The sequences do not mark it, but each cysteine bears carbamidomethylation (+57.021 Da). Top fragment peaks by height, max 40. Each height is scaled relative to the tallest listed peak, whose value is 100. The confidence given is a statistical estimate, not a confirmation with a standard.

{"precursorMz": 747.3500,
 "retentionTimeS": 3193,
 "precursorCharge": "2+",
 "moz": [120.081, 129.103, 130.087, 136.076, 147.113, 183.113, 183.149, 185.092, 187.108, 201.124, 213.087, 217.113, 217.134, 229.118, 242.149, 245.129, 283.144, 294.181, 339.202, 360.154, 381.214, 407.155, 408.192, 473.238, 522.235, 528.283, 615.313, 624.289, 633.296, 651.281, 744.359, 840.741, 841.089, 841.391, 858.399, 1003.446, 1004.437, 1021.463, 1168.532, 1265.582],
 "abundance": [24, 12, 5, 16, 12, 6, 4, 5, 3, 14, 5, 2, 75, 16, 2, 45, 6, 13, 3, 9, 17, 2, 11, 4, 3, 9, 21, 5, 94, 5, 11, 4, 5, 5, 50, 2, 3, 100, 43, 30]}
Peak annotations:
y8	1021.46
y10^2	633.30
internal PF-28	217.13
y7	858.40
internal PF	245.13
y9	1168.53
y10	1265.58
immonium F	120.08
y5	615.31
y3	381.21
immonium Y	136.08
b2	229.12
a2	201.12
y2	294.18
y1	147.11
y1-18	129.10
internal PFY	408.19
y6	744.36
y4	528.28
internal DPF	360.15
internal DP	213.09
internal DP-28	185.09
y1-17	130.09
y10-18^2	624.29
internal PFYNE	651.28
b4	473.24
y8-17	1004.44
internal PFYN	522.24
internal YNE	407.16
y8-18	1003.45
Ranked matches:
#1 IDPFYNESFSFK, almost certain, 99%
Elemental formula: C72H96N14O21
Calculated mass: 1492.6874 Da
Bond coverage: 10 of 11
From protein: Synaptotagmin-17 (SYT17, Q9BSW7)
Species: Homo sapiens

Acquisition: The sample was obtained from Homo sapiens. The fragments were produced by HCD.